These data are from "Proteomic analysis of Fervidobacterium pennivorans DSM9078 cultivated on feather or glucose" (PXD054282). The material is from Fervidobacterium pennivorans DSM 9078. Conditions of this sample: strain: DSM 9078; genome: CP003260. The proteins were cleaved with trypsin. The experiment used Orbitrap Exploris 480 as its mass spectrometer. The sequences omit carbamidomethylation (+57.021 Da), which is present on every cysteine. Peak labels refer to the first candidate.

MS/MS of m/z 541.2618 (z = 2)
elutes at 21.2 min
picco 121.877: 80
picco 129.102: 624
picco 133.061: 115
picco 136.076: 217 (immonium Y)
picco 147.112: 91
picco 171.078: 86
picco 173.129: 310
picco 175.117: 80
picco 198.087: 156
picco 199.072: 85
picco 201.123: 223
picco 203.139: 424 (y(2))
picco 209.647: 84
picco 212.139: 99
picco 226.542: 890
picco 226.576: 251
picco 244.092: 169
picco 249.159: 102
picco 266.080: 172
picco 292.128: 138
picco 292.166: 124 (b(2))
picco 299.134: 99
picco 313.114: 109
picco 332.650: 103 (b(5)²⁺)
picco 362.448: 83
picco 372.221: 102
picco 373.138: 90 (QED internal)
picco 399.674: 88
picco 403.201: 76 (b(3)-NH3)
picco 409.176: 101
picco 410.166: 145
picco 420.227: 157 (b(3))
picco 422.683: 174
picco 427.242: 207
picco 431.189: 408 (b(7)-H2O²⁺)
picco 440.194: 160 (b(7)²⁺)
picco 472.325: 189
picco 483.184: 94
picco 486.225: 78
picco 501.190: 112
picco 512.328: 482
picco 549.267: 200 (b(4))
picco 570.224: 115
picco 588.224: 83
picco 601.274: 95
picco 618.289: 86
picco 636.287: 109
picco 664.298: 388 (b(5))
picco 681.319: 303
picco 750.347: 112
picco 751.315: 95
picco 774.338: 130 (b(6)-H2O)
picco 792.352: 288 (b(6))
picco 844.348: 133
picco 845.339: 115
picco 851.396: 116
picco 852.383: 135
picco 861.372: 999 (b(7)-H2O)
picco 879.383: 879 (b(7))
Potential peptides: {"KYQEDQSLA": "almost certain, 99%"}
Mods: none
Precursor error: +0.3 ppm
Explained intensity: 39%
Backbone bonds with an ion: 6 of 8
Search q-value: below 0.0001
Source protein: Rubrerythrin diiron-binding domain-containing protein (Ferpe_1144, H9UCK2)
Residues: 56-64
Organism: Fervidobacterium pennivorans
Residues whose order the peaks leave open: K1-Y2, L8-A9